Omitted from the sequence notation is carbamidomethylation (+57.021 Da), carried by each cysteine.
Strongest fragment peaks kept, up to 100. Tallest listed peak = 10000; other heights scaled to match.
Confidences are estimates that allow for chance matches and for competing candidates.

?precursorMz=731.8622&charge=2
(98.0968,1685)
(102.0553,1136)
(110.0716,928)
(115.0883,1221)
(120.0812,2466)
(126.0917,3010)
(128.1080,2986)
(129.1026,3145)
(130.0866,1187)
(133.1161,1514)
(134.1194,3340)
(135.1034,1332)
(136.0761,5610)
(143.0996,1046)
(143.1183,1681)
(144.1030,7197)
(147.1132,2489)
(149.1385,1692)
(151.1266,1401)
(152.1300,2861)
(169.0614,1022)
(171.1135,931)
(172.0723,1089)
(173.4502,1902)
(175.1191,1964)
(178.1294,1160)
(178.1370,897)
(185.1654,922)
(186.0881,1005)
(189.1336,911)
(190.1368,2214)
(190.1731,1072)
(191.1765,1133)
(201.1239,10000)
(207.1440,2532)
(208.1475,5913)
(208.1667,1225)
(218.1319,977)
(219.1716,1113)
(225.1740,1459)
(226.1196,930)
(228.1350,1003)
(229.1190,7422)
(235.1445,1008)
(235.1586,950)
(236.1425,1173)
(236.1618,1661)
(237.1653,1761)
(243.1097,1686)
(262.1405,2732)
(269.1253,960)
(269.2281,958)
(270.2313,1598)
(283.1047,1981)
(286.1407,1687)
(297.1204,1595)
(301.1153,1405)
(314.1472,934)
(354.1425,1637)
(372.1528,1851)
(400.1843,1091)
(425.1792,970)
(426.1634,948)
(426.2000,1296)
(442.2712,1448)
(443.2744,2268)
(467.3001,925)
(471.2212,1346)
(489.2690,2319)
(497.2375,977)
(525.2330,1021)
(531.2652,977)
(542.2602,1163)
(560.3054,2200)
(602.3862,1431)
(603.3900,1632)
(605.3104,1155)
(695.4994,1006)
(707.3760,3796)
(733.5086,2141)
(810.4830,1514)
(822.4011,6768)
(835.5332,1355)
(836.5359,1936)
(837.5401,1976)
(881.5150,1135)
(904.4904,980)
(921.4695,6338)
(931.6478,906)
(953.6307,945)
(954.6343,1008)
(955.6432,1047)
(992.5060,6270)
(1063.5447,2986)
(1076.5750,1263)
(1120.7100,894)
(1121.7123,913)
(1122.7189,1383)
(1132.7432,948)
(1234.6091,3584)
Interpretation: no reliable match
Precursor neutral mass: 1461.710 Da

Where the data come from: Sample conditions: organism: mouse cecal microbiota; treatment: 100% U-13C glucose labelling; medium: deoxygenated M9 medium with 0.3 g/L sodium thioglycolate; setting: anaerobic incubation. The digestion used trypsin. Data were collected with HCD fragmentation on Orbitrap Fusion Lumos.